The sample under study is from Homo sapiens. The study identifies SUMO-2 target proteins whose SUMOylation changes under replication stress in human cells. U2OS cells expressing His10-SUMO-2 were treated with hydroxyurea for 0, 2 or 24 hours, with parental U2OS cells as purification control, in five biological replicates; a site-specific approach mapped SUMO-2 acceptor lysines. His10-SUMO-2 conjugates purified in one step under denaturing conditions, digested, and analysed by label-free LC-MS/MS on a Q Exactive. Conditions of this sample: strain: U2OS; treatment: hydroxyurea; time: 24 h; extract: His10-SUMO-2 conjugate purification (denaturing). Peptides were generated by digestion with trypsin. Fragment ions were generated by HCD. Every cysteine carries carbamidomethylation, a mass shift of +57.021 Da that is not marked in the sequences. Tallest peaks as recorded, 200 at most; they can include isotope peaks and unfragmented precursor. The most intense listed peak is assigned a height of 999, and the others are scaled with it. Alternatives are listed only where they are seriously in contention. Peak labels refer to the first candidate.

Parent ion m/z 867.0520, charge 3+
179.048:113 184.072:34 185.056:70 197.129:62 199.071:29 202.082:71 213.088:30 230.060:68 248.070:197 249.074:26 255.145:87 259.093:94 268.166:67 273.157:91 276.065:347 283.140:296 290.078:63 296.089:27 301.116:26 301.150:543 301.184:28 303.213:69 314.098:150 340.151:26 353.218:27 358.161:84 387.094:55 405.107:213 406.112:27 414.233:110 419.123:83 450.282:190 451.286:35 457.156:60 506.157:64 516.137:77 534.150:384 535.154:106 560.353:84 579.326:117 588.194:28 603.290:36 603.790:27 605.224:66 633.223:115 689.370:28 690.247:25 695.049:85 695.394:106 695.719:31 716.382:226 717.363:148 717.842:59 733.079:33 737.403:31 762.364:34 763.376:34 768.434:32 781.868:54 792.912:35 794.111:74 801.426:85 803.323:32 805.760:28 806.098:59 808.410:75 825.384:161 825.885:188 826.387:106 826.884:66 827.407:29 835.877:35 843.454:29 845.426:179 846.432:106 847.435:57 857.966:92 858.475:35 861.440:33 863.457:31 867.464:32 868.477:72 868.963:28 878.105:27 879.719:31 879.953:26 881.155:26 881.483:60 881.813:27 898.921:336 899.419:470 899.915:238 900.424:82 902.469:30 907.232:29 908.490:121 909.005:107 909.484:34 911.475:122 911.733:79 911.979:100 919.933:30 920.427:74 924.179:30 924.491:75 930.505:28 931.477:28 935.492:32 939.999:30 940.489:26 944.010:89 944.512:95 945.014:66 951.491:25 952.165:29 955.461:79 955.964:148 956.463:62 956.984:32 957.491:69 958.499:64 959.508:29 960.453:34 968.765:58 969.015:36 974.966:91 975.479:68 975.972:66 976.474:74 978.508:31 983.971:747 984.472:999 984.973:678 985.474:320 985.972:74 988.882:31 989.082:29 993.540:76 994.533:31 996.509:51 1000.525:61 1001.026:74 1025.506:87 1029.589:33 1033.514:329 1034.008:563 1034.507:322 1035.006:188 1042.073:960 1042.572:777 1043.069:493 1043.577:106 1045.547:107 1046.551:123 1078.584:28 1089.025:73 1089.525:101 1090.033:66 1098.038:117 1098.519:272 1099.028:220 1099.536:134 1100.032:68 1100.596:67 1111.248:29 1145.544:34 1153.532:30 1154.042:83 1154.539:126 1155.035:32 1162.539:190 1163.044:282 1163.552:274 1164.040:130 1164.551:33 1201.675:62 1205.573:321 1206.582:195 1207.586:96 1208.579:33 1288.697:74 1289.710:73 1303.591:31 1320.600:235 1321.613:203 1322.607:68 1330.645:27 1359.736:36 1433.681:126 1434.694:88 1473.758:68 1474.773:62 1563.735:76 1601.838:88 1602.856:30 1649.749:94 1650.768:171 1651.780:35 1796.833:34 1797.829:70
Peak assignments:
- y2 +RK, 303.213
- y3 +F, 450.282
- y4 +E, 579.326
- y5 +H, 716.382
- y6 +E, 845.426
- y8 +SL, 1045.547
- y9 +C, 1205.573
- y9++, 603.290
- y10 +D, 1320.600
- y11 +L, 1433.681
- y12++ +E, 781.868
- y13 +S, 1649.749
- y13++, 825.384
- y14 +F, 1796.833
- y14++, 898.921
- y15++ +L, 955.461
- y16++ +G, 983.971
- y17++ +V, 1033.514
- y19++ +EE, 1162.539
- b2 +N[+0.9840]C, 276.065
- b3 +E, 405.107
- b4 +E, 534.150
- b5 +V, 633.223
- b6 +G, 690.247
- b7 +L, 803.323
- y6-H2O, 827.407
- y16-H2O++, 974.966
- y18-H2O++, 1089.025
- y19-H2O++, 1153.532
- y19-NH3++, 1154.042
- b3-H2O, 387.094
- b4-H2O, 516.137
- a2, 248.070
- a4, 506.157
- a5, 605.224
- int. EEV-H2O, 340.151
- int. EEV, 358.161
- int. CEE, 419.123
- a2 isotope, 249.074
- b3 isotope, 406.112
- y3 isotope, 451.286
- b4 isotope, 535.154
- y9++ isotope, 603.790
- y13++ isotope, 825.885
- y13++ 2nd isotope, 826.387
- y13++ 3rd isotope, 826.884
- y6 isotope, 846.432
- y6 2nd isotope, 847.435
- y14++ isotope, 899.419
- y14++ 2nd isotope, 899.915
- y14++ 3rd isotope, 900.424
- y15++ isotope, 955.964
- y15++ 2nd isotope, 956.463
- y16++ isotope, 984.472
- y16++ 2nd isotope, 984.973
- y16++ 3rd isotope, 985.474
- y17++ isotope, 1034.008
- y17++ 2nd isotope, 1034.507
- y17++ 3rd isotope, 1035.006
- y8 isotope, 1046.551
- y18-H2O++ isotope, 1089.525
- y18-H2O++ 2nd isotope, 1090.033
- y19-NH3++ isotope, 1154.539
- y19-NH3++ 2nd isotope, 1155.035
- y19++ isotope, 1163.044
- y19++ 2nd isotope, 1163.552
- y9 isotope, 1206.582
- y9 2nd isotope, 1207.586
- y9 3rd isotope, 1208.579
- y10 isotope, 1321.613
- y10 2nd isotope, 1322.607
- y11 isotope, 1434.694
- y14 isotope, 1797.829
Possible peptides:
1) N[+0.9840]CEEVGLFSELDCSLEHEFRK (firm, 99%)
PTMs: deamidation on N1
Calculated monoisotopic mass: 2598.1367 Da
Explained intensity: 54%
Backbone bonds with an ion: 17 of 20
Protein match: Cyclic AMP-responsive element-binding protein 5 (CREB5, Q02930)